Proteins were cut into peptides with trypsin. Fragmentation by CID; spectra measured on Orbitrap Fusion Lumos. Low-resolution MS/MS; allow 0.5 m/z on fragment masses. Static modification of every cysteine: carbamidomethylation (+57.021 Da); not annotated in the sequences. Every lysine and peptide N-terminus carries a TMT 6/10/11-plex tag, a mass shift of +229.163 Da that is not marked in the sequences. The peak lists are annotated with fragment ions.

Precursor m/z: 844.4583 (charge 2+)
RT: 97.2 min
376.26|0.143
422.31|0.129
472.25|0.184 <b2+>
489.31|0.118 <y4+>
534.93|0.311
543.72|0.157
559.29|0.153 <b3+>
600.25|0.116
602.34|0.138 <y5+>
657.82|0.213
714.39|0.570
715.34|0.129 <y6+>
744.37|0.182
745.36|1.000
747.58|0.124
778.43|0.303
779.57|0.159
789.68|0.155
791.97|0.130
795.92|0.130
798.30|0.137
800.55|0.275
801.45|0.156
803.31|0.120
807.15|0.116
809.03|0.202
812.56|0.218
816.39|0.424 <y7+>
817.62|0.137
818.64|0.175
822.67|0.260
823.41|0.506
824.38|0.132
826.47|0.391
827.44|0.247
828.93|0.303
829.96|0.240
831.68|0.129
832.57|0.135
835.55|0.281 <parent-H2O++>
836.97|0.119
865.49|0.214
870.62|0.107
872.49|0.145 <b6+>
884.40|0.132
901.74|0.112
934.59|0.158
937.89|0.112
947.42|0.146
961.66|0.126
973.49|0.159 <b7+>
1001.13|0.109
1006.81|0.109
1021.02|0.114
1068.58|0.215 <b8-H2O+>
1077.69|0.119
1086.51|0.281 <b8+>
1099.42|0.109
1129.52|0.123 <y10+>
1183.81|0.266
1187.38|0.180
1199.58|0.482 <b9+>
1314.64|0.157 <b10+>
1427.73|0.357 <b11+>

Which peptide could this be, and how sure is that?
EISPDTTLLDLQN
Match confidence: near certain

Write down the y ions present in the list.
y4, y5, y6, y7 and y10.

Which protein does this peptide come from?
Biglycan (BGN, P21810), residues 87 to 99.